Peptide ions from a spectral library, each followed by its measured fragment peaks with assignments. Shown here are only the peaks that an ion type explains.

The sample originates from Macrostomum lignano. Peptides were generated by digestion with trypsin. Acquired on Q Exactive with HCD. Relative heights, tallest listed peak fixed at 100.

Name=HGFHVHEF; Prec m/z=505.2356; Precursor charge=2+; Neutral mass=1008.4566
Ion m/z;Rel. Int.;Ion
102.055;3;imm. E
110.072;100;imm. H
120.081;15;imm. F
166.086;5;y1
167.093;4;a2
195.088;10;b2
277.119;11;y2-H2O
324.145;6;b3-H2O
342.156;12;b3
358.175;10;b6^2
422.695;4;b7^2
432.187;7;y3
441.222;3;internal-GFHV
451.218;5;a4
479.213;8;b4
550.289;10;a5
578.283;12;b5
P(correct): 0.95

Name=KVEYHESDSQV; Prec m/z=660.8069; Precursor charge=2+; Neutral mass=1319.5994
Ion m/z;Rel. Int.;Ion
101.072;70;imm. Q
101.108;14;a1
102.055;14;imm. E
110.072;63;imm. H
118.086;41;y1
210.160;22;b2-H2O
211.144;16;b2-NH3
228.135;100;y2-H2O
228.171;19;b2
229.118;88;y2-NH3
316.149;35;y3-NH3
393.691;25;b6^2
412.162;17;internal-EYH-H2O
430.171;44;internal-EYH
437.208;26;b7^2
469.168;29;internal-HESD
485.716;17;b8-H2O^2
486.208;33;b8-NH3^2
494.723;90;b8^2
529.234;35;b9-H2O^2
538.239;55;b9^2
559.212;34;internal-EYHE
593.263;15;b10-H2O^2
593.756;15;b10-NH3^2
657.333;38;b5
786.377;28;b6
988.432;19;b8
1075.454;30;b9
P(correct): 0.99

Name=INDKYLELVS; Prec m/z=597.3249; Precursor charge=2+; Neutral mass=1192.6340
Ion m/z;Rel. Int.;Ion
102.055;14;imm. E
106.050;20;y1
136.076;100;imm. Y
187.107;22;y2-H2O
205.119;54;y2
228.134;30;b2
343.161;21;b3
358.171;15;internal-NDK
406.196;29;internal-YLE
521.234;12;internal-NDKY
616.310;19;b5-H2O
634.318;31;b5
747.401;27;b6
859.414;15;b7-NH3
876.447;77;b7
989.526;31;b8
P(correct): 0.99